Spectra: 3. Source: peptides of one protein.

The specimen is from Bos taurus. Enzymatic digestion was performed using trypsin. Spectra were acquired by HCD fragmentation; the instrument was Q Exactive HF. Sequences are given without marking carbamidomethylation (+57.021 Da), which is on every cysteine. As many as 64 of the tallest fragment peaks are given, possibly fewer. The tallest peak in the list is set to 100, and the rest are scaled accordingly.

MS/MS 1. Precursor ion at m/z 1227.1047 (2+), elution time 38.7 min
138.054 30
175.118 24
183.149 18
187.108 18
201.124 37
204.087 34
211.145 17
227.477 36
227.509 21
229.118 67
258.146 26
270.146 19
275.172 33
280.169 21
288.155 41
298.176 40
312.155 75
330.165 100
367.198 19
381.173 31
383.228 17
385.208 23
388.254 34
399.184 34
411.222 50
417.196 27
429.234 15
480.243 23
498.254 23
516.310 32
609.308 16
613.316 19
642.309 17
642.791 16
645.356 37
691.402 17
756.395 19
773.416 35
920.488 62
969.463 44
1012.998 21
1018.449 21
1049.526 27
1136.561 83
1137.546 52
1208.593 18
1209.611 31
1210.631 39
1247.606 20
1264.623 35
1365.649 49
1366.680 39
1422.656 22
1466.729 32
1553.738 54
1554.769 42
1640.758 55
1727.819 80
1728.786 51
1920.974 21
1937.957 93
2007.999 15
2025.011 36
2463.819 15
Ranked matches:
- VETVSPLSSSTTQSEFQEQIQK | very strong
Annotation: {"PL-28 internal": 183.149, "VS internal": 187.108, "a_2": 201.124, "PL internal": 211.145, "b_2": 229.118, "y_2-17": 258.146, "TVS-18 internal": 270.146, "y_2": 275.172, "TVS internal": 288.155, "SPL internal": 298.176, "b_3-18": 312.155, "b_3": 330.165, "TVSP internal": 385.208, "y_3": 388.254, "b_4-18": 411.222, "ETVS internal": 417.196, "b_4": 429.234, "b_5-18": 498.254, "y_4": 516.310, "b_6": 613.316, "y_5": 645.356, "y_6-17": 756.395, "y_6": 773.416, "y_7": 920.488, "y_17^2": 969.463, "y_18^2": 1012.998, "y_8": 1049.526, "y_9": 1136.561, "y_10-17": 1247.606, "y_10": 1264.623, "y_11": 1365.649, "y_12": 1466.729, "y_13": 1553.738, "y_14": 1640.758, "y_15": 1727.819, "y_17": 1937.957, "y_18": 2025.011}

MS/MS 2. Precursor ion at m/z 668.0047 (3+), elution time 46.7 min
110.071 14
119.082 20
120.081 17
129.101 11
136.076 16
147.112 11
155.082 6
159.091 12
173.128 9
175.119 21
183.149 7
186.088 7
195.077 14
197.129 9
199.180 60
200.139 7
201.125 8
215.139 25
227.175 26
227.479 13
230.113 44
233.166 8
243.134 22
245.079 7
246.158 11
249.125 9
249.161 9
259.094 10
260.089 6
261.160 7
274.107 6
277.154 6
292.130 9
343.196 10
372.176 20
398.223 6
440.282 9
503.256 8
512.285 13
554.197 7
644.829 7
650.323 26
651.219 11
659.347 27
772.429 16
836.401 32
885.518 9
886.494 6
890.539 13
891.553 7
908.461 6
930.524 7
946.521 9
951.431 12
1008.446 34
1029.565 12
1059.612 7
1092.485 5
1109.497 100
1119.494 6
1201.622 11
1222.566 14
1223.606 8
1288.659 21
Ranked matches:
- TQLEEISGDGSLIFHVEK | very strong
Annotation: {"immonium H": 110.071, "immonium F": 120.081, "y_1-18": 129.101, "y_1": 147.112, "b_2": 230.113, "SGD internal": 260.089, "b_3": 343.196, "LEE internal": 372.176, "y_4": 512.285, "y_12^2": 644.829, "y_5": 659.347, "y_6": 772.429, "y_7": 885.518, "y_9": 1029.565, "y_11": 1201.622, "y_12": 1288.659}

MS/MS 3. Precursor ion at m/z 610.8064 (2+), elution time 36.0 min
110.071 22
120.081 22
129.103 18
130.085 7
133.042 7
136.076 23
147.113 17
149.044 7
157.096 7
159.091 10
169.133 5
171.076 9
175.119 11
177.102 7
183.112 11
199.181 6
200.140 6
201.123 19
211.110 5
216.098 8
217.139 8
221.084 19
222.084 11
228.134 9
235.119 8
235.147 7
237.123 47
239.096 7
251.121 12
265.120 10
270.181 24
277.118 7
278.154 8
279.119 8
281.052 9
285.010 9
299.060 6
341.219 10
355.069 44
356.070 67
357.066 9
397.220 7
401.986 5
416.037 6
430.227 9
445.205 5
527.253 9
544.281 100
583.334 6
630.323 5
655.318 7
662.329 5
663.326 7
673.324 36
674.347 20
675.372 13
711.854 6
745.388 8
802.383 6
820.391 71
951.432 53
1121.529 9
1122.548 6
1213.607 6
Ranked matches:
- VGIMFEPSAGGR | very strong
Annotation: {"immonium F": 120.081, "a_2": 129.103, "b_2": 157.096, "y_1": 175.119, "SAG internal": 216.098, "b_3": 270.181, "y_6-17": 527.253, "y_6": 544.281, "y_7-18": 655.318, "y_7": 673.324, "y_8-18": 802.383, "y_8": 820.391, "y_9": 951.432, "y_11": 1121.529}

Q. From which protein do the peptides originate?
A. Collagen alpha-5(VI) chain (COL6A5, A0A3Q1LXW3).